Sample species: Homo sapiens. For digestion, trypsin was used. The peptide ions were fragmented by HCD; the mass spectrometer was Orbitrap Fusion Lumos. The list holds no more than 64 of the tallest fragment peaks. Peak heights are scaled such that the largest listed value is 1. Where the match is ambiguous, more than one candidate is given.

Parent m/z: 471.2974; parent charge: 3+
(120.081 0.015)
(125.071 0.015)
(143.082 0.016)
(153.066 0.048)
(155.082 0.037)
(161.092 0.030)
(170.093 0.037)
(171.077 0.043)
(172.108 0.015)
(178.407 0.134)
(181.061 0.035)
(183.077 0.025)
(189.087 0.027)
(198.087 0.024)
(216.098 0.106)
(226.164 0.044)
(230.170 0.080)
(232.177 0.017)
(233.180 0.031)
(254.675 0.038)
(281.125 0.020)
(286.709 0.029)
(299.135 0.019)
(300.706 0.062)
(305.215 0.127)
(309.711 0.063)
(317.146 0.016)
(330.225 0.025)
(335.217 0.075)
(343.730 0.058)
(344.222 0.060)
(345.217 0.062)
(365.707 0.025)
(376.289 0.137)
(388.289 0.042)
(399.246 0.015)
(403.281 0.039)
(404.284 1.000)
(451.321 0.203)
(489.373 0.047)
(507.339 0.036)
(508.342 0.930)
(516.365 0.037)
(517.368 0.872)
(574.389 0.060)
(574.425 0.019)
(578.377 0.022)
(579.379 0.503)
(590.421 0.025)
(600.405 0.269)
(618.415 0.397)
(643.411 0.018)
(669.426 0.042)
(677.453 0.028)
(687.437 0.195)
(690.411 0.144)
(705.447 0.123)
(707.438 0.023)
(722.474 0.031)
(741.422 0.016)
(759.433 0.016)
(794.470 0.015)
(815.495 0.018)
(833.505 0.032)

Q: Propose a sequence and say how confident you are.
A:
1) [TMTpro]-VITSQAGK[TMTpro] 99%

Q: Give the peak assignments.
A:
404.284  b1
508.342  y2
517.368  b2
579.379  y3
618.415  b3
600.405  b3-H2O
451.321  y1
687.437  b4-H2O
690.411  y4-NH3
376.289  a1
305.215  whole tag
705.447  b4
216.098  internal-SQ
489.373  a2
226.164  y1(2+)
171.077  internal-TS-H2O
254.675  y2(2+)
833.505  b5
161.092  internal-TS-CO
677.453  a4
189.087  internal-TS
590.421  a3
198.087  internal-SQ-H2O
707.438  y4
299.135  internal-TSQ-H2O
815.495  b5-H2O
317.146  internal-TSQ
794.470  y5

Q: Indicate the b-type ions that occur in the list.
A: b1, b2, b3, b4 and b5.

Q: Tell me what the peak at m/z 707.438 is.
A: The peak at m/z 707.438 is assigned to y4, which represents the last 4 residues (QAGK), charge 1+.

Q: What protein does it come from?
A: Myocyte-specific enhancer factor 2D (MEF2D, Q14814), residues 272 to 279.

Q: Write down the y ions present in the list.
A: y1, y2, y3, y4 and y5.